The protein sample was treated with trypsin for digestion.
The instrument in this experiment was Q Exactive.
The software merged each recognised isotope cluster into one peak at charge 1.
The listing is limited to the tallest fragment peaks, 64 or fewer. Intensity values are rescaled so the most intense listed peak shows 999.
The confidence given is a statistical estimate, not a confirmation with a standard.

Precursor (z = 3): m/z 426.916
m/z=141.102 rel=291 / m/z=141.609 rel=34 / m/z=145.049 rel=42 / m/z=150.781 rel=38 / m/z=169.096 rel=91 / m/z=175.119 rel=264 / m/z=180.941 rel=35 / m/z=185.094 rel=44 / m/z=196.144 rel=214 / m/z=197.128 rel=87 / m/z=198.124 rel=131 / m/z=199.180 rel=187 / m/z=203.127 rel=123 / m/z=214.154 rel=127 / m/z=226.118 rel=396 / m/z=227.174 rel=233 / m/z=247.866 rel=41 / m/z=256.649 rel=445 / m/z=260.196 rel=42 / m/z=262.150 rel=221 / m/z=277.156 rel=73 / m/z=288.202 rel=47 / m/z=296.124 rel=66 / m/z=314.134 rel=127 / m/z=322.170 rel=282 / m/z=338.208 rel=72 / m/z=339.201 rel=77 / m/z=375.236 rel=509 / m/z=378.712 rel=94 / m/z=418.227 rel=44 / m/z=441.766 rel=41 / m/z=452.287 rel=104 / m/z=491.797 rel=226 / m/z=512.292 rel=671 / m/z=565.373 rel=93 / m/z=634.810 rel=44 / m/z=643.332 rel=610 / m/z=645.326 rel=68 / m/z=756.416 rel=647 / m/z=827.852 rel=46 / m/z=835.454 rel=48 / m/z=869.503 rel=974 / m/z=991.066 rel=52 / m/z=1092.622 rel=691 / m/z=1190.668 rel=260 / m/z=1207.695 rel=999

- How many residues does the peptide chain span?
  Length: 11 residues.

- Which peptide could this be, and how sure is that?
  1. APQILLMHISR (very high)

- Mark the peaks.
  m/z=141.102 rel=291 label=a2 / m/z=141.609 rel=34 label=? / m/z=145.049 rel=42 label=? / m/z=150.781 rel=38 label=? / m/z=169.096 rel=91 label=b2 / m/z=175.119 rel=264 label=y1 / m/z=180.941 rel=35 label=? / m/z=185.094 rel=44 label=? / m/z=196.144 rel=214 label=? / m/z=197.128 rel=87 label=? / m/z=198.124 rel=131 label=internal PQ-CO / m/z=199.180 rel=187 label=internal IL-CO / m/z=203.127 rel=123 label=? / m/z=214.154 rel=127 label=? / m/z=226.118 rel=396 label=internal PQ / m/z=227.174 rel=233 label=internal IL / m/z=247.866 rel=41 label=? / m/z=256.649 rel=445 label=y4++ / m/z=260.196 rel=42 label=? / m/z=262.150 rel=221 label=y2 / m/z=277.156 rel=73 label=? / m/z=288.202 rel=47 label=? / m/z=296.124 rel=66 label=? / m/z=314.134 rel=127 label=? / m/z=322.170 rel=282 label=y5++ / m/z=338.208 rel=72 label=? / m/z=339.201 rel=77 label=internal PQI / m/z=375.236 rel=509 label=y3 / m/z=378.712 rel=94 label=y6++ / m/z=418.227 rel=44 label=? / m/z=441.766 rel=41 label=? / m/z=452.287 rel=104 label=internal PQIL / m/z=491.797 rel=226 label=y8++ / m/z=512.292 rel=671 label=y4 / m/z=565.373 rel=93 label=internal PQILL / m/z=634.810 rel=44 label=? / m/z=643.332 rel=610 label=y5 / m/z=645.326 rel=68 label=? / m/z=756.416 rel=647 label=y6 / m/z=827.852 rel=46 label=? / m/z=835.454 rel=48 label=? / m/z=869.503 rel=974 label=y7 / m/z=991.066 rel=52 label=? / m/z=1092.622 rel=691 label=y9-H2O / m/z=1190.668 rel=260 label=y10-NH3 / m/z=1207.695 rel=999 label=y10

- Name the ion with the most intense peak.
  It is y10 at m/z 1207.695: the last 10 residues (PQILLMHISR), charge 1+.

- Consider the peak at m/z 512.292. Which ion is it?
  The peak at m/z 512.292 is the ion y4, which here means the last 4 residues (HISR), charge 1+.